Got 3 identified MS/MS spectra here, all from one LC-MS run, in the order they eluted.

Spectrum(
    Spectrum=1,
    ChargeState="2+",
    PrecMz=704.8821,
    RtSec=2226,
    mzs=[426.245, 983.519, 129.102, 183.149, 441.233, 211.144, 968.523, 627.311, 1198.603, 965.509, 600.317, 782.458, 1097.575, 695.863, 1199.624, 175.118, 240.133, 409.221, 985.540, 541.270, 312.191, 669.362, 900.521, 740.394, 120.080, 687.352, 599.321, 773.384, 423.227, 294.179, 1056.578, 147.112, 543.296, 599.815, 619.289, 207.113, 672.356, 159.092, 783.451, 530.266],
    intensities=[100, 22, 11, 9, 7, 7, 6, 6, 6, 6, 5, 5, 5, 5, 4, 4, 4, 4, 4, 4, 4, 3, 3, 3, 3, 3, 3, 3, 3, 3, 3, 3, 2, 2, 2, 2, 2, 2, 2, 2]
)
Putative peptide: PLTEWLKDPGPR
Est. probability: 0.99
Not ruled out: none
Elemental formula: C65H101N17O18
Calculated monoisotopic mass: 1407.7510 Da
Mass error: -1.0 ppm
Share of listed intensity explained: 77%
Peak annotations:
  175.118 y1 +R
  426.245 y4 +PGP
  541.270 y5 +D
  669.362 y6 +K
  782.458 y7 +L
  968.523 y8 +W
  1097.575 y9 +E
  1198.603 y10 +T
  599.815 y10 2+
  211.144 b2 +PL
  312.191 b3 +T
  441.233 b4 +E
  627.311 b5 +W
  740.394 b6 +L
  983.519 b8 +KD
  409.221 y4-NH3
  294.179 b3-H2O
  423.227 b4-H2O
  965.509 b8-H2O
  183.149 a2
  599.321 a5
  159.092 W immonium

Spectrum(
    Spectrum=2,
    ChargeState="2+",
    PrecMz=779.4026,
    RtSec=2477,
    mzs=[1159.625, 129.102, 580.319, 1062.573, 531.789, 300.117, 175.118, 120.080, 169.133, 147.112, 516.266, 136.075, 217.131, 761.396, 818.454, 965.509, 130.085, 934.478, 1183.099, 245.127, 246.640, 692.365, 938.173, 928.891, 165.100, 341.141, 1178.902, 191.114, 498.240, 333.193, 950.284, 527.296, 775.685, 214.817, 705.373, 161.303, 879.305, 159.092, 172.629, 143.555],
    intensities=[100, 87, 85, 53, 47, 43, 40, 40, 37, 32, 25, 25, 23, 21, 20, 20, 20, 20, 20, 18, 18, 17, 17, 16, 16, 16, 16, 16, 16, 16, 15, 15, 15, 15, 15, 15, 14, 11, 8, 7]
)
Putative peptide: SDPVPPFISREWK
Est. probability: 0.99
Not ruled out: none
Elemental formula: C73H108N18O20
Calculated monoisotopic mass: 1556.7987 Da
Mass error: -5.2 ppm
Share of listed intensity explained: 59%
Peak annotations:
  147.112 y1 +K
  333.193 y2 +W
  705.373 y5 +SRE
  818.454 y6 +I
  965.509 y7 +F
  1062.573 y8 +P
  531.789 y8 2+
  1159.625 y9 +P
  580.319 y9 2+
  300.117 b3 +SDP
  129.102 y1-H2O
  130.085 y1-NH3
  217.131 internal PF-CO
  245.127 internal PF
  120.080 F immonium
  159.092 W immonium

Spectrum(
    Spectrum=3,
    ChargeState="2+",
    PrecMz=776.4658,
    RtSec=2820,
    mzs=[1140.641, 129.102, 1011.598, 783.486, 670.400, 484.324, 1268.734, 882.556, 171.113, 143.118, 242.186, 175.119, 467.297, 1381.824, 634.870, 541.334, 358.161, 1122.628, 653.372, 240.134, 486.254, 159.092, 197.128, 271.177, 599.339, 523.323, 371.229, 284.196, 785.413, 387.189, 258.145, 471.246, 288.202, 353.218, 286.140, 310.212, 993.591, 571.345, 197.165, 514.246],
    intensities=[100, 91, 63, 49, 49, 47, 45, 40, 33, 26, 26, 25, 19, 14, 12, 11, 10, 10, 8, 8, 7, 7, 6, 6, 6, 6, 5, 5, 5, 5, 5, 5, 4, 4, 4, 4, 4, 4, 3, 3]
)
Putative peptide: AVIKEEVLWPVLR
Est. probability: 0.99
Not ruled out: none
Elemental formula: C74H122N18O18
Calculated monoisotopic mass: 1550.9184 Da
Mass error: -0.9 ppm
Share of listed intensity explained: 85%
Peak annotations:
  175.119 y1 +R
  288.202 y2 +L
  484.324 y4 +PV
  670.400 y5 +W
  783.486 y6 +L
  882.556 y7 +V
  1011.598 y8 +E
  1140.641 y9 +E
  1268.734 y10 +K
  634.870 y10 2+
  1381.824 y11 +I
  171.113 b2 +AV
  284.196 b3 +I
  541.334 b5 +KE
  271.177 y2-NH3
  467.297 y4-NH3
  653.372 y5-NH3
  993.591 y8-H2O
  1122.628 y9-H2O
  523.323 b5-H2O
  143.118 a2
  197.128 internal PV
  240.134 internal KE-H2O
  242.186 internal IK
  258.145 internal KE
  310.212 internal PVL
  353.218 internal IKE-H2O
  358.161 internal EEV
  371.229 internal IKE
  387.189 internal KEE
  471.246 internal EEVL
  486.254 internal KEEV
  159.092 W immonium

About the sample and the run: Conditions of this sample: run type: standard. For these spectra the fragmentation method was HCD. Origin: chemical peptide synthesis.